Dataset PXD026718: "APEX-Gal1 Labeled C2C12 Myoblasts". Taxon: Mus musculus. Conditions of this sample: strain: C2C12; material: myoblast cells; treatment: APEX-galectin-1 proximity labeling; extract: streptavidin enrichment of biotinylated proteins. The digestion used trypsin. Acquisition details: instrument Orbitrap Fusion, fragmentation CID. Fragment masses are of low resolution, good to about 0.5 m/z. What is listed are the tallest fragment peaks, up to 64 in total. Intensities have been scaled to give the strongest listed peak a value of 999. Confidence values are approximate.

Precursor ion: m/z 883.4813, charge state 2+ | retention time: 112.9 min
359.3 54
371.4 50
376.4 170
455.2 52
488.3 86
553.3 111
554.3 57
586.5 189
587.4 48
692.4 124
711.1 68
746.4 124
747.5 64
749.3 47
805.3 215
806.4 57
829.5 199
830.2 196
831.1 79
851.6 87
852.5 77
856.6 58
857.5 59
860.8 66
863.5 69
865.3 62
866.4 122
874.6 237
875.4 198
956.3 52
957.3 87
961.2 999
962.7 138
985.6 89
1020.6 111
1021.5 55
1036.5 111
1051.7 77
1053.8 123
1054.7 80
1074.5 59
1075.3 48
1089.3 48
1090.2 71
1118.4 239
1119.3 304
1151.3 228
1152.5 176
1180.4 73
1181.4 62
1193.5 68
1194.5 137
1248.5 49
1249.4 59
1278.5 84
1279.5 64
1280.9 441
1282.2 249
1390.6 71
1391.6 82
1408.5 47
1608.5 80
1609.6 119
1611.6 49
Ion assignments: y1 (376.4), b2 (488.3), y3 (586.5), y3 iso1 (587.4), b4 (692.4), y4 (746.4), y4 iso1 (747.5), b5 (805.3), b5 iso1 (806.4), y5-H2O (856.6), y5-NH3 (857.5), y6 (961.2), b7 (1020.6), b7 iso1 (1021.5), y7 (1074.5), y7 iso1 (1075.3), y9 (1278.5), y9 iso1 (1279.5)
Best candidate: (+229.16)-EEGFLSQC(+57.02)PIK(+229.16)
Certainty: 99%
Could also be: none in contention
Molecular formula: C73[13C]8H130N16[15N]2O23S
Theoretical neutral mass: 1764.9486 Da
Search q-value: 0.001
Source protein: Ectonucleotide pyrophosphatase/phosphodiesterase family member 1 (Enpp1, P06802)
Taxon: Mus musculus
Precursor neutral mass: 1764.948 Da